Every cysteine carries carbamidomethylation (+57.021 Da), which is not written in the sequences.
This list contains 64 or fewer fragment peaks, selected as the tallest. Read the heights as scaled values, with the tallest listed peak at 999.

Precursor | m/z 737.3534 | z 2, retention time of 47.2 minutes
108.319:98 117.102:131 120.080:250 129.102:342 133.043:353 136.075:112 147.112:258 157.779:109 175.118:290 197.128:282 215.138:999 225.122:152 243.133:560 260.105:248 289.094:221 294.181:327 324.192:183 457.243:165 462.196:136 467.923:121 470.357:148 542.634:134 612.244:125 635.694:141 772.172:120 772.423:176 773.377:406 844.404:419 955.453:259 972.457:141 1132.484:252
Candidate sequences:
1. EIVCQAGGTTYFK, probability 0.99
Modified residues: only the fixed ones; Matched intensity: 63%; Bond coverage: 5 of 12; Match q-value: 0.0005; Protein match: Uncharacterized protein (NITMOv2_2883, A0A0K2GEK4); Position in protein: 63-75; Precursor neutral mass: 1472.692 Da
Assigned peaks: y1 (147.112), y2 (294.181), y3 (457.243), y7 (773.377), b2 (243.133), y1-H2O (129.102), y9-NH3 (955.453), b2-H2O (225.122), b3-H2O (324.192), a2 (215.138), internal VC (260.105), internal CQ (289.094), Imm-F (120.080), Imm-C(cam) (133.043), Imm-Y (136.075)

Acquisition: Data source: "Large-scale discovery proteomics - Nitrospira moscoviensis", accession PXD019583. Sampled organism(s): Nitrospira moscoviensis. Recorded for this sample: run type: fraction series; strain: M-1; genome: NZ_CP011801.1; material: cells; medium: NOB mineral salts medium with nitrite; setting: membrane bioreactor, steady state; extract: soluble protein fraction, high pH reversed-phase fractionated; fraction: high pH fraction 5. Proteins were subjected to digestion with trypsin. Analysis was carried out on Q Exactive.